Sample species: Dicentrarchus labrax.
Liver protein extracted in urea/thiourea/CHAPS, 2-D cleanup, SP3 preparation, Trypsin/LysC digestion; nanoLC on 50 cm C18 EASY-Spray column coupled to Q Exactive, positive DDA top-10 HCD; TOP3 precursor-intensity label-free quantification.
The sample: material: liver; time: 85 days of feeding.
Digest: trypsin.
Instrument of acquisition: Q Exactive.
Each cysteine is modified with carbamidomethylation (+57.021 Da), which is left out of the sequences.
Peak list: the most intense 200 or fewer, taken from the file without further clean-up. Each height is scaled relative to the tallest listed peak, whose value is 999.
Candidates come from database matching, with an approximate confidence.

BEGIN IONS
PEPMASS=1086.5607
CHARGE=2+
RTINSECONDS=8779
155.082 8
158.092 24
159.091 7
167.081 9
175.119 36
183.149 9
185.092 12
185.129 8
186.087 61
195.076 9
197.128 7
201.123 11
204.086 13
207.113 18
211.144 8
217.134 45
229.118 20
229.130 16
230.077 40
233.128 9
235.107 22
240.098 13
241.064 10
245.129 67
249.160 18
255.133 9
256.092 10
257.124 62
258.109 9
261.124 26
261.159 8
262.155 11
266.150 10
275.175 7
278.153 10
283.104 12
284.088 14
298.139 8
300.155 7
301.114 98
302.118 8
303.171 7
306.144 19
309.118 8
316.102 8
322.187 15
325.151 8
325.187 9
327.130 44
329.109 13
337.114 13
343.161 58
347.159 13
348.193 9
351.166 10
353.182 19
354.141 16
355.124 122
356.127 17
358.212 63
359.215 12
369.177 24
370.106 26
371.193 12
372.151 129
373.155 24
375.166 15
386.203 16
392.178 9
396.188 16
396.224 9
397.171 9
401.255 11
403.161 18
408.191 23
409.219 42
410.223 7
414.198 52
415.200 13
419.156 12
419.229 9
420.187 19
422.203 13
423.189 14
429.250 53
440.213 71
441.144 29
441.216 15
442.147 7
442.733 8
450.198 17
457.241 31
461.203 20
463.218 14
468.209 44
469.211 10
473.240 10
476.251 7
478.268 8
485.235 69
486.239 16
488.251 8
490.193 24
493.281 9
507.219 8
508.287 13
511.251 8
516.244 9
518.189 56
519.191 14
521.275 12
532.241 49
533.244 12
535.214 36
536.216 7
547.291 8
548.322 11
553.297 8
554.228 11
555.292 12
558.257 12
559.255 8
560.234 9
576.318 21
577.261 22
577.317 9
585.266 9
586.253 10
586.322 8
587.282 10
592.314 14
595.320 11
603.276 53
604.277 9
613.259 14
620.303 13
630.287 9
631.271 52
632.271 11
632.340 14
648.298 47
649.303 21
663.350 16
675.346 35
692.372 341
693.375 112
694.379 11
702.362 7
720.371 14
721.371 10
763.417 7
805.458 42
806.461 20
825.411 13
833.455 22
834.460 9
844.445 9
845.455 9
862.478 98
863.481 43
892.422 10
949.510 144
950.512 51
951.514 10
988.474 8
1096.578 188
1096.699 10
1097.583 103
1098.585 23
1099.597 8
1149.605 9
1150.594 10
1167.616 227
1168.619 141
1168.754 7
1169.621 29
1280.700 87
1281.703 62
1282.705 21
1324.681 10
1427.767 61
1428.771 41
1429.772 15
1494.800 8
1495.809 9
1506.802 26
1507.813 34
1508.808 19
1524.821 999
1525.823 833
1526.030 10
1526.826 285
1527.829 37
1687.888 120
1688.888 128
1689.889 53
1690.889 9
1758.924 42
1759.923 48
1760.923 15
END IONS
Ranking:
1) LDNAAYPFLAFSGIPSVSFR [99%]
Molecular formula: C103H150N24O28
Backbone bonds with an ion: 18 of 19
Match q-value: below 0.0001
Order not shown by the fragments: L1-D2
Explained peaks:
158.092: y1-NH3
167.081: PS-H2O internal
175.119: y1
183.149: IP-CO internal
185.092: PS internal
185.129: LA internal
186.087: NA internal
201.123: a2
207.113: AY-CO internal
211.144: IP internal
217.134: PF-CO internal
229.118: b2
230.077: DN internal
233.128: YP-CO internal
235.107: AY internal
245.129: PF internal
257.124: NAA internal
261.124: YP internal
261.159: FL internal
301.114: DNA internal
302.118: DNA internal 13C
306.144: AAY internal
322.187: y2
325.151: b3-H2O
343.161: b3
358.212: PFL internal
359.215: PFL internal 13C
371.193: PSVS internal
372.151: DNAA internal
373.155: DNAA internal 13C
386.203: a4
396.188: b4-H2O
397.171: b4-NH3
408.191: YPF internal
409.219: y3
410.223: y3 13C
414.198: b4
415.200: b4 13C
419.229: LAFS internal
420.187: NAAY internal
429.250: PFLA internal
457.241: a5
468.209: b5-NH3
469.211: b5-NH3 13C
485.235: b5
486.239: b5 13C
508.287: y4
521.275: YPFL internal
576.318: PFLAF internal
577.317: PFLAF internal 13C
595.320: y5
620.303: a6
630.287: b6-H2O
631.271: b6-NH3
632.271: b6-NH3 13C
632.340: y12-NH3++
648.298: b6
649.303: b6 13C
663.350: PFLAFS internal
675.346: y6-NH3
692.372: y6
693.375: y6 13C
694.379: y6 13C2
805.458: y7
806.461: y7 13C
844.445: y15++
862.478: y8
863.481: y8 13C
892.422: b8
949.510: y9
950.512: y9 13C
951.514: y9 13C2
988.474: b9-NH3
1096.578: y10
1097.583: y10 13C
1098.585: y10 13C2
1099.597: y10 13C3
1149.605: y11-H2O
1150.594: y11-NH3
1167.616: y11
1168.619: y11 13C
1169.621: y11 13C2
1280.700: y12
1281.703: y12 13C
1282.705: y12 13C2
1427.767: y13
1428.771: y13 13C
1429.772: y13 13C2
1506.802: y14-H2O
1507.813: y14-H2O 13C
1508.808: y14-H2O 13C2
1524.821: y14
1525.823: y14 13C
1526.826: y14 13C2
1527.829: y14 13C3
1687.888: y15
1688.888: y15 13C
1689.889: y15 13C2
1690.889: y15 13C3
1758.924: y16
1759.923: y16 13C
1760.923: y16 13C2